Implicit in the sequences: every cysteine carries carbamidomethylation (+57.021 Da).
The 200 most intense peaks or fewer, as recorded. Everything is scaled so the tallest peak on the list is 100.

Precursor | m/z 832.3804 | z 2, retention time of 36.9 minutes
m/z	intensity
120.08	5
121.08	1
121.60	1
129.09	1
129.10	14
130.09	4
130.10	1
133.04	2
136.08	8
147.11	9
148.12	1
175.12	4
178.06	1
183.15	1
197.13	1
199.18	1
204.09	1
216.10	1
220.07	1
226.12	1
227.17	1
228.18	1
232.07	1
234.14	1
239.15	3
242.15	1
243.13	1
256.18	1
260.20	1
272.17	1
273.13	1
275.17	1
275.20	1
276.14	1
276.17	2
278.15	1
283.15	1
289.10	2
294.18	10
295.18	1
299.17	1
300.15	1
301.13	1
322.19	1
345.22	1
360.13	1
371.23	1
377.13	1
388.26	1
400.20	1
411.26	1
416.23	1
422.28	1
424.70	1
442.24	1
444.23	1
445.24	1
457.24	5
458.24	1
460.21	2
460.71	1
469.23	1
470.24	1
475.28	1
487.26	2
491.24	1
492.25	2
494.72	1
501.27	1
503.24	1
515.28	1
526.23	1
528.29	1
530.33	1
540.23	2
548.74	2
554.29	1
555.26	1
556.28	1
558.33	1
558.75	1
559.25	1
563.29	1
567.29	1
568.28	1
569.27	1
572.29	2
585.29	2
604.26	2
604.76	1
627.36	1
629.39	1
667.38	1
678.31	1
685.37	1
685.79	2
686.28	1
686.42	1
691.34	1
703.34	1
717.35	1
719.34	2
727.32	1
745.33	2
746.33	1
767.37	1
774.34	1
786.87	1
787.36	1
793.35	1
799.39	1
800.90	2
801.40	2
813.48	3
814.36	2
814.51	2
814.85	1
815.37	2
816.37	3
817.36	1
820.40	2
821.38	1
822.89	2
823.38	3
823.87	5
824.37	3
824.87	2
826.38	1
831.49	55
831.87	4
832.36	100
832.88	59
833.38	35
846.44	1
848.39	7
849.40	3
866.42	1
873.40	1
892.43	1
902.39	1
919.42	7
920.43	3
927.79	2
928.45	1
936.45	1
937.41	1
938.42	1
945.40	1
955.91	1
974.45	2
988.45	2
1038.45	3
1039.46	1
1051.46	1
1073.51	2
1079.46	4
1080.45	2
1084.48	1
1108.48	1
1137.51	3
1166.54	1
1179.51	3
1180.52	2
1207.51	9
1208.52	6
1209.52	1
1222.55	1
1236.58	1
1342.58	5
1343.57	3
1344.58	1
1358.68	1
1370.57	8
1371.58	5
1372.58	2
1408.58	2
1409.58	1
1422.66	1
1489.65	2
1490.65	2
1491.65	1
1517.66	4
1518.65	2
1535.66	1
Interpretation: VRGENYEACQYFK, probability 99%
Monoisotopic mass: 1662.7460 Da; Error: +0.1 ppm; Backbone bonds with an ion: 10 of 12; Taxon: Nasonia vitripennis; Observed mass: 1662.746 Da
Assignments: y1-H2O+ = 129.10, y2+ = 294.18, b10+ = 1207.51, y1+ = 147.11, b11+ = 1370.57, Y immonium = 136.08, b7+ = 848.39, b8+ = 919.42, b10+ isotope = 1208.52, F immonium = 120.08, p-NH3++ = 823.87, a11+ = 1342.58, b11+ isotope = 1371.58, y3+ = 457.24, b9+ = 1079.46, y1-NH3+ = 130.09, b12+ = 1517.66, a11+ isotope = 1343.57, b8+ isotope = 920.43, b7+ isotope = 849.40, b2-NH3+ = 239.15, p-NH3++ isotope = 824.37, y6+ = 816.37, p-H2O++ = 823.38, y2-H2O+ = 276.17, int. CQ = 289.10, C(cam) immonium = 133.04, b10++ = 604.26, y11+ = 1408.58, b11++ = 685.79, y5+ = 745.33, b6+ = 719.34, b9+ isotope = 1080.45, a12+ isotope = 1490.65, a12+ = 1489.65, b11+ 2nd isotope = 1372.58, a7+ = 820.40, b9++ = 540.23, p-NH3++ 2nd isotope = 824.87, y4+ = 585.29, b8++ = 460.21, b2+ = 256.18, y2+ isotope = 295.18, b10+ 2nd isotope = 1209.52, y4-NH3+ = 568.28, b4+ = 442.24, a9+ = 1051.46, int. ACQ = 360.13, y3+ isotope = 458.24, b10++ isotope = 604.76, b7++ = 424.70, y7+ = 945.40, a11+ 2nd isotope = 1344.58, a5+ = 528.29, y11+ isotope = 1409.58, b11++ isotope = 686.28, y8+ = 1108.48, y5+ isotope = 746.33, b5+ = 556.28, a12+ 2nd isotope = 1491.65, int. AC = 232.07, b8-NH3+ = 902.39, b8++ isotope = 460.71, y1+ isotope = 148.12, y4-H2O+ = 567.29, y1-H2O+ isotope = 130.10, F immonium isotope = 121.08

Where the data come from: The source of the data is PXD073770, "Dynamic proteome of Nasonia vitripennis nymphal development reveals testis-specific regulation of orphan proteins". Organism: Nasonia vitripennis. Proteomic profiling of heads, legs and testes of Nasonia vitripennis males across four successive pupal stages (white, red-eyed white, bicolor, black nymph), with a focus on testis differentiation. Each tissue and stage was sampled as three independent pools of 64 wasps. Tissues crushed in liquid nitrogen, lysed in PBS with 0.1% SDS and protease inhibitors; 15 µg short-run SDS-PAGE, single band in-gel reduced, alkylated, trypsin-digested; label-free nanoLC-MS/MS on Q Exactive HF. Protease for the digest: trypsin. Mass spectrometer: Q Exactive HF.